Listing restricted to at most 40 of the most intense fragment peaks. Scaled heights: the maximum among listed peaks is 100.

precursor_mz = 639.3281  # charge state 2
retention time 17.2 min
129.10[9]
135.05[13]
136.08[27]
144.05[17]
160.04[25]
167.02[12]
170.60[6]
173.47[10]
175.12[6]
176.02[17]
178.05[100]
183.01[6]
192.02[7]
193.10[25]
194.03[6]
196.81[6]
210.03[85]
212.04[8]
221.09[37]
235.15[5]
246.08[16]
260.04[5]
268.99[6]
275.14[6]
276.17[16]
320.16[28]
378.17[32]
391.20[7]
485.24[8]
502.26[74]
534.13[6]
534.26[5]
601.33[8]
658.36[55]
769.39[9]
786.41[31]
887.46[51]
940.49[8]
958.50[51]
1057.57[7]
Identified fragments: 175.12 (y1 +R), 276.17 (y2 +T), 502.26 (y4 +PE), 601.33 (y5 +V), 658.36 (y6 +G), 786.41 (y7 +Q), 887.46 (y8 +T), 958.50 (y9 +A), 1057.57 (y10 +V), 221.09 (b2 +GY), 320.16 (b3 +V), 391.20 (b4 +A), 485.24 (y4-NH3), 769.39 (y7-NH3), 940.49 (y9-H2O), 193.10 (a2), 136.08 (imm(Y))
First choice: GYVATQGVPETR [0.99]
Calculated mass: 1276.6412 Da
Mass error: +0.4 ppm
Bonds covered: 9 of 11
Peptide ends: one end was not made by the enzyme
Stretches of unproven order: G1-Y2, P9-E10

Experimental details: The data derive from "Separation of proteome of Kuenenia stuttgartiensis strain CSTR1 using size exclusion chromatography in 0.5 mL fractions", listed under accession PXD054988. The material is from Candidatus Kuenenia stuttgartensis. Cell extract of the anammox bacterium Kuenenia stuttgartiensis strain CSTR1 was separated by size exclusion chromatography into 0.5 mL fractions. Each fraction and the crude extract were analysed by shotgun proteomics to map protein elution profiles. Sample details: run type: fraction series; strain: CSTR1; material: cell extract; extract: size exclusion fraction F17 (0.5 mL); fraction: F17. Proteolysis: trypsin. Spectra were acquired by HCD fragmentation; the instrument was Orbitrap Fusion.